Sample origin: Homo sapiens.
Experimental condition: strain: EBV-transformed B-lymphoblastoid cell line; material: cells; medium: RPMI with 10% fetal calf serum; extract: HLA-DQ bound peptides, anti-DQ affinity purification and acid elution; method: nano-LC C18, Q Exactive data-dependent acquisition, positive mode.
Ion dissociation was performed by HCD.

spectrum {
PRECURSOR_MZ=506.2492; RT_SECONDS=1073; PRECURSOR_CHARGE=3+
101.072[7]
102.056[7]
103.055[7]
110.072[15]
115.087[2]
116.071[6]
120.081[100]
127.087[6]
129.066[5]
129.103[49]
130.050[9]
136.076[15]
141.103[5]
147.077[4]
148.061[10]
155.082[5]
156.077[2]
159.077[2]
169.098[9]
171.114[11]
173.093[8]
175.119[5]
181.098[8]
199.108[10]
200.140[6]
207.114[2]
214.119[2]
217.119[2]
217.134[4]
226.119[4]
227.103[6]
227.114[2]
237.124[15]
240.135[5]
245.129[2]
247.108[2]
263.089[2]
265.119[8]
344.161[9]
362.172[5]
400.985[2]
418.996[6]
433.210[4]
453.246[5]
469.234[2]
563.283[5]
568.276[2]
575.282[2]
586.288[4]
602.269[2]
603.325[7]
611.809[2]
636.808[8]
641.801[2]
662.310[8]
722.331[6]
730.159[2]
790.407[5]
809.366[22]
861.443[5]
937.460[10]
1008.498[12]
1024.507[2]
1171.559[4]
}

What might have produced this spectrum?
FPTYAKSTRTTDE (secure)

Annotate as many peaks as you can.
102.056 immonium E | 120.081 immonium F | 130.050 y1-H2O | 136.076 immonium Y | 148.061 y1 | 171.114 internal PT-CO | 181.098 internal PT-H2O | 199.108 internal PT | 200.140 internal AK | 217.134 a2 | 237.124 internal TY-CO | 245.129 b2 | 247.108 internal TY-H2O | 263.089 y2 | 265.119 internal TY | 344.161 internal PTY-H2O | 362.172 internal PTY | 433.210 internal PTYA | 469.234 y8++ | 586.288 y10++ | 636.808 y11++ | 722.331 y6 | 809.366 y7 | 937.460 y8 | 1008.498 y9 | 1171.559 y10

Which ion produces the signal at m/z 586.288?
The ion y10++ gives the peak at m/z 586.288; it corresponds to the last 10 residues (YAKSTRTTDE), charge 2+.

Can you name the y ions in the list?
y1, y2, y6, y7, y8, y9, y10 and y11.

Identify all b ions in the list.
b2.